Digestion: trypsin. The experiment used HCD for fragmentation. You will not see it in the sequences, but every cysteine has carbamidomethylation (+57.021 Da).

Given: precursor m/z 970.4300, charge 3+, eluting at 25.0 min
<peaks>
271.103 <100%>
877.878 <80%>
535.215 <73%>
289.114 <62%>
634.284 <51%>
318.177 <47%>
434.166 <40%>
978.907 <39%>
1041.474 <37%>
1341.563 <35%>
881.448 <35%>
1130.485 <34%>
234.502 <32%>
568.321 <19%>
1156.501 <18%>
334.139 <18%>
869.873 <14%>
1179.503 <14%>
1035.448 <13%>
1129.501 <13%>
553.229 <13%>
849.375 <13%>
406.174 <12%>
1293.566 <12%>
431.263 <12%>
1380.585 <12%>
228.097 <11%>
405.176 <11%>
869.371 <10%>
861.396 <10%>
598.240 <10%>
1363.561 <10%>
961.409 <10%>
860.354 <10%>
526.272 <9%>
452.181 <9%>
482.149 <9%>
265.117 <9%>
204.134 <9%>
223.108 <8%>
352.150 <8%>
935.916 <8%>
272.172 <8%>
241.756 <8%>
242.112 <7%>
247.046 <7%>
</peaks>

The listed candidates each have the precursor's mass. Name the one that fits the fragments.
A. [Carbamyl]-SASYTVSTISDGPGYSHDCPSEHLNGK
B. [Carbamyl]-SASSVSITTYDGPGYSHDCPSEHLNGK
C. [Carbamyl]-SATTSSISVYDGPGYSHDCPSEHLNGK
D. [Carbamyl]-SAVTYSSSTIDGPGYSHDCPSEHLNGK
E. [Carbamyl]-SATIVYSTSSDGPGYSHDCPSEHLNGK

The answer is A. Number of matched b and y ions: 17 for A, 12 for B, 11 for C, 12 for D and 12 for E.

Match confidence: near certain
Fragment ions:
b3-H2O	271.10
y16^2	877.88
b5-H2O	535.22
b3	289.11
b6-H2O	634.28
y3	318.18
b4-H2O	434.17
y18^2	978.91
y9	1041.47
y8	881.45
y5	568.32
y10	1156.50
int. SYT-H2O	334.14
y16-NH3^2 isotope	869.87
y19^2	1035.45
y21^2	1129.50
b5	553.23
y15^2	849.38
y11	1293.57
y4	431.26
y12	1380.59
int. PGYS	405.18
y16-NH3^2	869.37
y12-NH3	1363.56
b4	452.18
int. YT	265.12
y2	204.13
int. SYT	352.15